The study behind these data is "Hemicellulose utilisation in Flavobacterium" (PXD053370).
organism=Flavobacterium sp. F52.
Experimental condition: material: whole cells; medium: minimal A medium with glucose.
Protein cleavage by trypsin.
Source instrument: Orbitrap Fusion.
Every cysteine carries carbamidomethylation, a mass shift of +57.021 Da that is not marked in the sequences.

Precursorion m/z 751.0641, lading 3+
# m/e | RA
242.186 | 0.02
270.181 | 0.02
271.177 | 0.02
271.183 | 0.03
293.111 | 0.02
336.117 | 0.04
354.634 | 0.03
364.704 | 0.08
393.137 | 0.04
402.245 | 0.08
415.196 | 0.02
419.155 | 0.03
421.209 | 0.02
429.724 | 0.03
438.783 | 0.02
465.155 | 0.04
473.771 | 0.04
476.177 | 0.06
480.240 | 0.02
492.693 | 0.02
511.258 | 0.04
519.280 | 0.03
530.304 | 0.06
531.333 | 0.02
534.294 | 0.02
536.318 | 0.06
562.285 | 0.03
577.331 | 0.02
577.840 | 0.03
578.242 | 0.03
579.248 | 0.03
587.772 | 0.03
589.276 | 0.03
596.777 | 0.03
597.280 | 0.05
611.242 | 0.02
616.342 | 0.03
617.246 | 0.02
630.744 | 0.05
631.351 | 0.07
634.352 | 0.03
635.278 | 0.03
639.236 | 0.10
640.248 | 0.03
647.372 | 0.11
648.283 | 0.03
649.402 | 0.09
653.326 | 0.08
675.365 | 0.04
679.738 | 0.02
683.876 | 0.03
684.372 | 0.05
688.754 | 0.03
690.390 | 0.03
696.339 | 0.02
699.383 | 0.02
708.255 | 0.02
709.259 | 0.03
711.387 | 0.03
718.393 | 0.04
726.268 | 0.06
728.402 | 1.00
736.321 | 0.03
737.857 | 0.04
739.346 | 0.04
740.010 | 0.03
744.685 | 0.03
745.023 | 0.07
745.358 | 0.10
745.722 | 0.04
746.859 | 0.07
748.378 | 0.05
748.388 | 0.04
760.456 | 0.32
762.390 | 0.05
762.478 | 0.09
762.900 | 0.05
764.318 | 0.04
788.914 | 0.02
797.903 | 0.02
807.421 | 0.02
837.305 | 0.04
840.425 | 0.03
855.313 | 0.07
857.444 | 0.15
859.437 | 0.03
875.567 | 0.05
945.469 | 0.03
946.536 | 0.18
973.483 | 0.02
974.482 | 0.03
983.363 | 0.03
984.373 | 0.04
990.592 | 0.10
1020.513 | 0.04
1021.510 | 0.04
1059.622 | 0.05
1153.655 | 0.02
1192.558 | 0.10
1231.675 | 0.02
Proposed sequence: IKLEYIWLDGYEPTQNLR
Probability correct: 0.99
Monoisotopic mass: 2250.1685 Da
Mass error: +0.9 ppm
Matched intensity: 52%
Bonds covered: 11 of 17
Measured neutral mass: 2250.170 Da
Matched peaks:
ion	m/z
y3	402.25
y4	530.30
y5	631.35
y6	728.40
y6++	364.70
y7	857.44
y8	1020.51
y10	1192.56
y10++	596.78
y11++	653.33
b2	242.19
b5	647.37
b6	760.46
b7	946.54
b7++	473.77
b8	1059.62
b10	1231.68
b10++	616.34
b12++	762.39
y2-NH3	271.18
y6-NH3	711.39
y7-NH3	840.43
y10-H2O++	587.77
y12-NH3++	737.86
b16-H2O++	973.48
internal-EY	293.11
internal-DGY	336.12
internal-WLD	415.20
internal-LEYI	519.28
internal-KLEY	534.29
y8 isotope	1021.51